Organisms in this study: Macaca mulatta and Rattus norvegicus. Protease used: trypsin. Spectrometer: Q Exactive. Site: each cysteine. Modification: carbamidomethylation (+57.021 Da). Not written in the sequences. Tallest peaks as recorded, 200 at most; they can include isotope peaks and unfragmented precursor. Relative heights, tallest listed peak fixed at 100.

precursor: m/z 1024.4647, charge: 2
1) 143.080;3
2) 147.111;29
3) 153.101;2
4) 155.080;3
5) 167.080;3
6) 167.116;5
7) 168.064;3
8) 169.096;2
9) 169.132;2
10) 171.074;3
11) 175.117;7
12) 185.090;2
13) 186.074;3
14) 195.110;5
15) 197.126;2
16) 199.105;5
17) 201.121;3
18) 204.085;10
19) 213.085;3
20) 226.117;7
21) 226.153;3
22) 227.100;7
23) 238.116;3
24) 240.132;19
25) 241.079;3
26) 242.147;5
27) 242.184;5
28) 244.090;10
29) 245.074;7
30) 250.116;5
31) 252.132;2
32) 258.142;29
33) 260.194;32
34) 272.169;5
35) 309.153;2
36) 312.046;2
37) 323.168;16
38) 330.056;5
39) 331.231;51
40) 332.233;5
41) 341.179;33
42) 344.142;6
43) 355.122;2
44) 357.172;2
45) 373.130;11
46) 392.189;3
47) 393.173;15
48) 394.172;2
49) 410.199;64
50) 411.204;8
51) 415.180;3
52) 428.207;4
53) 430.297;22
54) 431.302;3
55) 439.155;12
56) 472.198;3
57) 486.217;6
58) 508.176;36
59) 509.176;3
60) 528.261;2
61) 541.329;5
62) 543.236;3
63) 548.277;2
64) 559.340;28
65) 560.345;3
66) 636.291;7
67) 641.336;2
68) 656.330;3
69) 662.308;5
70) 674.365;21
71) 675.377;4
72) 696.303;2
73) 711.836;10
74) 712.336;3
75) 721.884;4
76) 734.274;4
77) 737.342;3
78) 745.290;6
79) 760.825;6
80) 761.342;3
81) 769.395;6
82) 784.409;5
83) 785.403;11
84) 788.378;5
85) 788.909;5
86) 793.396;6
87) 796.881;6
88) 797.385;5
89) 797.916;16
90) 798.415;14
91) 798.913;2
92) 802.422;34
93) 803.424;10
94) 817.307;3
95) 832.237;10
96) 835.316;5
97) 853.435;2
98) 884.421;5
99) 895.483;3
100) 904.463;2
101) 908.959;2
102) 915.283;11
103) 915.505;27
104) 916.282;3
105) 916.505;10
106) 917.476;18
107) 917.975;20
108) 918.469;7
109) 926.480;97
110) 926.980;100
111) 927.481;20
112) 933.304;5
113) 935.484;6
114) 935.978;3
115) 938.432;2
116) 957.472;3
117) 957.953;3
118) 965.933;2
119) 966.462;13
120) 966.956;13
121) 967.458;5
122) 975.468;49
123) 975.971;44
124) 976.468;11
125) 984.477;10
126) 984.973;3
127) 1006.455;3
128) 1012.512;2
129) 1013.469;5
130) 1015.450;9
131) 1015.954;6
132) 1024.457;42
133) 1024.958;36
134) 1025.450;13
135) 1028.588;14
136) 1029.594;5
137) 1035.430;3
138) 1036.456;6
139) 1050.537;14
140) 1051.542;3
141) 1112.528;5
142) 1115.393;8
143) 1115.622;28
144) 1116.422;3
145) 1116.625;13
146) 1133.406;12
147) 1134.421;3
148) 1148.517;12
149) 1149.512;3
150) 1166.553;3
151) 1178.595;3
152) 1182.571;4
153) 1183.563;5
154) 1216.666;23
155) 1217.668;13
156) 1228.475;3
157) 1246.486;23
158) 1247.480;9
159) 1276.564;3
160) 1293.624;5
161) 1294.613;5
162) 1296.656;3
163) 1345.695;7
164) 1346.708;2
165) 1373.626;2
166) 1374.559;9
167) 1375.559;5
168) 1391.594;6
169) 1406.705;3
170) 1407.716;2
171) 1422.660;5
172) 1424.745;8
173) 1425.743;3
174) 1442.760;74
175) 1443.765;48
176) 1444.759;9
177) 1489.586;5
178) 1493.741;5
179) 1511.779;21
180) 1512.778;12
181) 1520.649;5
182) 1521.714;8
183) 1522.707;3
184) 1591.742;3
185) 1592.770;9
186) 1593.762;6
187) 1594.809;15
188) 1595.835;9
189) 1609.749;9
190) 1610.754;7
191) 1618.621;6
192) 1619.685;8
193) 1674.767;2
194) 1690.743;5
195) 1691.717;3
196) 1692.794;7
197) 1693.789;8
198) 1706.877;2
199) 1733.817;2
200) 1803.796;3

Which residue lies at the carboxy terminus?
Lysine [K].

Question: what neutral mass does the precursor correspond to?
M = (m/z − 1.00728) × 2 = 2046.915 Da.

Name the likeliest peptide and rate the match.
{"KET[Phospho]S[Phospho]PETSLIQDEVALK": "99%"}

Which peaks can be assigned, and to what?
y1 +K = 147.11; y2 +L = 260.19; y3 +A = 331.23; y4 +V = 430.30; y5 +E = 559.34; y6 +D = 674.37; y7 +Q = 802.42; y8 +I = 915.51; y9 +L = 1028.59; y10 +S = 1115.62; y11 +T = 1216.67; y13 +PE = 1442.76; y13^2+ = 721.88; y14 +S[Phospho] = 1609.75; b2 +KE = 258.14; b3 +T[Phospho] = 439.16; b6 +S[Phospho]PE = 832.24; b9 +TSL = 1133.41; b10 +I = 1246.49; b12^2+ +QD = 745.29; b13 +E = 1618.62; y2-18 = 242.18; y5-18 = 541.33; y7-18 = 784.41; y7-17 = 785.40; y13-18 = 1424.75; y14-98 = 1511.78; y14-18 = 1591.74; y15-98 = 1692.79; b2-18 = 240.13; b3-98 = 341.18; b4-98 = 508.18; b6-98 = 734.27; b7-98 = 835.32; b7-18 = 915.28; b9-98 = 1035.43; b9-18 = 1115.39; b10-98 = 1148.52; b10-18 = 1228.48; b11-98 = 1276.56; b12-98 = 1391.59; b12-98^2+ = 696.30; b13-98 = 1520.65; b13-98^2+ = 760.83; b15-98 = 1690.74; precursor-98^2+ = 975.47; precursor-18^2+ = 1015.45; precursor^2+ = 1024.46; PE-28 internal = 199.11; SL internal = 201.12; PE internal = 227.10; IQ internal = 242.15; QD internal = 244.09; DE internal = 245.07; DEV internal = 344.14; QDE-18 internal = 355.12; IQD internal = 357.17; QDE internal = 373.13; PETS internal = 415.18; QDEV internal = 472.20; IQDE internal = 486.22; PETSL internal = 528.26; y3 isotope = 332.23; y4 isotope = 431.30; b4-98 isotope = 509.18; y5 isotope = 560.35; y7 isotope = 803.42; b7-18 isotope = 916.28; y8 isotope = 916.51; precursor-98^2+ isotope = 975.97; precursor-98^2+ 2nd isotope = 976.47; precursor-18^2+ isotope = 1015.95; precursor^2+ isotope = 1024.96; y9 isotope = 1029.59; y10 isotope = 1116.63; b10-98 isotope = 1149.51; y11 isotope = 1217.67; b10 isotope = 1247.48; y13-18 isotope = 1425.74; y13 isotope = 1443.77; y13 2nd isotope = 1444.76; y14-98 isotope = 1512.78; y14 isotope = 1610.75; y15-98 isotope = 1693.79